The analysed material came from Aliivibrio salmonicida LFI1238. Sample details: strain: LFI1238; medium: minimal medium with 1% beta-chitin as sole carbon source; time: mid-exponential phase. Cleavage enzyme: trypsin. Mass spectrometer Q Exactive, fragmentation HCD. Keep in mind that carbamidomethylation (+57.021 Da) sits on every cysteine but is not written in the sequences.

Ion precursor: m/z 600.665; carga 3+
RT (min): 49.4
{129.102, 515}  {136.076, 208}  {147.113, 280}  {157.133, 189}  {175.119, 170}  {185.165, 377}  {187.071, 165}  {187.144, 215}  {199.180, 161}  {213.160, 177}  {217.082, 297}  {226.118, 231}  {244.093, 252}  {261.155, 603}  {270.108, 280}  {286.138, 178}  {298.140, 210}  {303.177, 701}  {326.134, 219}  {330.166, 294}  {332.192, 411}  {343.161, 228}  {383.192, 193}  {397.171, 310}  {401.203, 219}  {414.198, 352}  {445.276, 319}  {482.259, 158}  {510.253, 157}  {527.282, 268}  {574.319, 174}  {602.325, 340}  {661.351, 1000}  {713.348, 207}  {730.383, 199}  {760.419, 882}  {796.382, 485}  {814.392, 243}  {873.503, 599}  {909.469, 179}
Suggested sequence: QDVAIGETIIVSELANK
Probability: 0.99
Other possibilities: none
Modified residues: none
Chemical formula: C78H134N20O28
Theoretical neutral mass: 1798.9676 Da
Intensity explained: 74%
Bond coverage: 14 of 16
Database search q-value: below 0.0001
From protein: Translation initiation factor IF-2 (infB, B6ENE2)
Organism: Aliivibrio salmonicida
Precursor neutral mass: 1798.973 Da
Assigned peaks:
* 661.35 = y6
* 760.42 = y7
* 261.16 = y2
* 873.50 = y8
* 129.10 = y1-H2O
* 796.38 = b8-H2O
* 332.19 = y3
* 185.17 = int IV-CO
* 414.20 = b4
* 445.28 = y4
* 397.17 = b4-NH3
* 217.08 = int SE
* 330.17 = int SEL
* 147.11 = y1
* 527.28 = b5
* 244.09 = b2
* 814.39 = b8
* 343.16 = b3
* 401.20 = int IGET
* 326.13 = b3-NH3
* 713.35 = b7
* 909.47 = b9-H2O
* 286.14 = int DVA
* 213.16 = int IV
* 574.32 = y5
* 187.07 = int GE
* 510.25 = b5-NH3